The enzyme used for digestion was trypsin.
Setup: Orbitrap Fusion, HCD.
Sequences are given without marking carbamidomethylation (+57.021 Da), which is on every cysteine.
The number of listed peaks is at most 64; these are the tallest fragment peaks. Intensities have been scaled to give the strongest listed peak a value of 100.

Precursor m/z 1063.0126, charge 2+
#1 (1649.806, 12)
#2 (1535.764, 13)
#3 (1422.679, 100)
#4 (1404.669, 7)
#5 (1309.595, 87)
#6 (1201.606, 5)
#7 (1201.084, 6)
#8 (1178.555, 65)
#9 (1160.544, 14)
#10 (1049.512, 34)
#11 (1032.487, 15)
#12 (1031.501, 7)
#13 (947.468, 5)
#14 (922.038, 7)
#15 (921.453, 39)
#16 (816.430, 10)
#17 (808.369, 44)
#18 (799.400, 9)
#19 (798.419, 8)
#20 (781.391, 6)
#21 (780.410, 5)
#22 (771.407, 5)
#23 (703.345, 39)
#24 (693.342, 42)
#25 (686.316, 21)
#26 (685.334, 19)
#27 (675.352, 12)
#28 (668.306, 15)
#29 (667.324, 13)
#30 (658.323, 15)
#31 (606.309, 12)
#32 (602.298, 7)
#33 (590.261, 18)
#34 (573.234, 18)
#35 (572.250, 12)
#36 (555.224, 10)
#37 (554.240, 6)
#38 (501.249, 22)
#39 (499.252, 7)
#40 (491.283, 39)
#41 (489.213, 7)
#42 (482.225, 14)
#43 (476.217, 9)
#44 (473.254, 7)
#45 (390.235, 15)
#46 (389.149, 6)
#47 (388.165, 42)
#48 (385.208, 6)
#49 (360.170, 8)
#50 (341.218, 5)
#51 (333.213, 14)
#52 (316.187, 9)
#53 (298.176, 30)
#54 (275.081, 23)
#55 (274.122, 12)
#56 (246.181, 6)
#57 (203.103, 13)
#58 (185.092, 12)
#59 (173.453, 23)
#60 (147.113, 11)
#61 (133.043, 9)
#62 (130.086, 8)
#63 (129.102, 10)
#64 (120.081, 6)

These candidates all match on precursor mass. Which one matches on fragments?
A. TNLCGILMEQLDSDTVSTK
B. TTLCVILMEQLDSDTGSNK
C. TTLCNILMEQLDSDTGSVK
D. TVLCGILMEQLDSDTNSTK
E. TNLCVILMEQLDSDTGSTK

Which one? C, TTLCNILMEQLDSDTGSVK. Per candidate, the matched b and y ions number 4 for A, 5 for B, 22 for C, 1 for D and 2 for E.

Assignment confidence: 99%
Marked peaks: {"147.113": "y1", "246.181": "y2", "333.213": "y3", "390.235": "y4", "491.283": "y5", "606.309": "y6", "693.342": "y7", "808.369": "y8", "921.453": "y9", "1049.512": "y10", "1178.555": "y11", "1309.595": "y12", "1422.679": "y13", "1535.764": "y14", "1649.806": "y15", "203.103": "b2", "316.187": "b3", "476.217": "b4", "590.261": "b5", "703.345": "b6", "816.430": "b7", "947.468": "b8", "129.102": "y1-H2O", "130.086": "y1-NH3", "1031.501": "y10-H2O", "1032.487": "y10-NH3", "1160.544": "y11-H2O", "1404.669": "y13-H2O", "185.092": "b2-H2O", "298.176": "b3-H2O", "572.250": "b5-H2O", "573.234": "b5-NH3", "685.334": "b6-H2O", "686.316": "b6-NH3", "798.419": "b7-H2O", "799.400": "b7-NH3", "675.352": "a6", "274.122": "int. LC", "275.081": "int. CN", "341.218": "int. NIL", "388.165": "int. LCN", "389.149": "int. MEQ", "489.213": "int. TLCN", "501.249": "int. LCNI", "133.043": "immonium C(cam)"}